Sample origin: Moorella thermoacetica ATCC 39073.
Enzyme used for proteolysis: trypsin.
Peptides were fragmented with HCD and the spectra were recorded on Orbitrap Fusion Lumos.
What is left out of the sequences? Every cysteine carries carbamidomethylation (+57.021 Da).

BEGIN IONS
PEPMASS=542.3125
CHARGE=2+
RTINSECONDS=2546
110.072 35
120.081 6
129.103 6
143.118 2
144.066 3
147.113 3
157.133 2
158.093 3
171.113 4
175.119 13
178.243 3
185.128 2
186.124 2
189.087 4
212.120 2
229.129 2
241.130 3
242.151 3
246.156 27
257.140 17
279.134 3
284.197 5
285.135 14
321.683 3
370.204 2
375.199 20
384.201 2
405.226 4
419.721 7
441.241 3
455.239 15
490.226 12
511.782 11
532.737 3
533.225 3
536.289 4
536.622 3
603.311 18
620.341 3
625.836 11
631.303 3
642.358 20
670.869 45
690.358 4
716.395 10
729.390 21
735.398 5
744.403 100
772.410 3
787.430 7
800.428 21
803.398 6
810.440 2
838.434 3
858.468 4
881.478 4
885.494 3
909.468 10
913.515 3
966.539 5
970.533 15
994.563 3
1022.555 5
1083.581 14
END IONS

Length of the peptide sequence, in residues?
10 residues.

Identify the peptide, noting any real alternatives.
IGLASPEQIR (confidence 0.99)

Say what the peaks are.
143.118 a2; 158.093 y1-NH3; 171.113 b2; 175.119 y1; 284.197 b3; 321.683 y5++; 642.358 y5; 729.390 y6; 800.428 y7; 913.515 y8; 970.533 y9
Probable co-eluting peptide: HFTRPGAAALLDEAR/3 at m/z 542.29, with 246.156 y2; 285.135 b2; 375.199 y3; 490.226 y4; 603.311 y5; 716.395 y6; 787.430 y7; 838.434 b8; 858.468 y8; 909.468 b9; 1022.555 b10; 1083.581 y11